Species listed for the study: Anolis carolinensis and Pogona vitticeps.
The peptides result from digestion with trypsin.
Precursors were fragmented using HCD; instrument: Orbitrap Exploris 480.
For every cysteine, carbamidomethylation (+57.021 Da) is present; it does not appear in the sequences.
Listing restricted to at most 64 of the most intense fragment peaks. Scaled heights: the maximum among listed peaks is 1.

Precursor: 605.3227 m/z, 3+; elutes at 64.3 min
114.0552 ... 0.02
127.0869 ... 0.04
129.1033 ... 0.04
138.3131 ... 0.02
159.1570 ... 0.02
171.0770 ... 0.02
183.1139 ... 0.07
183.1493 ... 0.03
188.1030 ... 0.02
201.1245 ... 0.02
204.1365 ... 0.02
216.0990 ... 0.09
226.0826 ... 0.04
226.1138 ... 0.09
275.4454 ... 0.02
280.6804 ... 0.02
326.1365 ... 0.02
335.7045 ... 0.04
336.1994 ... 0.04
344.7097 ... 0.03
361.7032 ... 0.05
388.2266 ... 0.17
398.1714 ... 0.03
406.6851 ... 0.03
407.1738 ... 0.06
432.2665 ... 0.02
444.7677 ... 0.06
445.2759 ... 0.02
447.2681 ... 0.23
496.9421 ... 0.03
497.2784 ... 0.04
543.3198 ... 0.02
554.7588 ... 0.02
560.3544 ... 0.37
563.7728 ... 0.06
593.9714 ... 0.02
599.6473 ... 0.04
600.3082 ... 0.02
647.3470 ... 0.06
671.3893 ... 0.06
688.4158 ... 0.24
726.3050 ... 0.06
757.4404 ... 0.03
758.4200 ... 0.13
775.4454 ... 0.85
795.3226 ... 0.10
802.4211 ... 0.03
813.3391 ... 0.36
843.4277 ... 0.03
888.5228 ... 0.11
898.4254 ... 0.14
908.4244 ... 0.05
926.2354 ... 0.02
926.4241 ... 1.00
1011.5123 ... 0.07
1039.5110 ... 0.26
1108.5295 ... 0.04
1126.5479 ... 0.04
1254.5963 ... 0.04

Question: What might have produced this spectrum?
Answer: (pyro)-QVDERDSLISQLSRGK - 0.99

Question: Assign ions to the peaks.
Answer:
ion	m/z
y2	204.1365
y4	447.2681
y5	560.3544
y5^2+	280.6804
y6	688.4158
y6^2+	344.7097
y7	775.4454
y7^2+	388.2266
y8	888.5228
y8^2+	444.7677
y13^3+	496.9421
y14^2+	802.4211
b3	326.1365
b6	726.3050
b7	813.3391
b7^2+	407.1738
b8	926.4241
b9	1039.5110
b10	1126.5479
b10^2+	563.7728
b11	1254.5963
y1-18	129.1033
y5-17	543.3198
y6-17	671.3893
y6-18^2+	335.7045
y6-17^2+	336.1994
y7-18	757.4404
y7-17	758.4200
b7-18	795.3226
b7-18^2+	398.1714
b8-18	908.4244
b10-18	1108.5295
a2	183.1139
a8	898.4254
a9	1011.5123
p-17^3+	599.6473
internal SQ-28	188.1030
internal SL	201.1245
internal SQ	216.0990
y13^3+ isotope	497.2784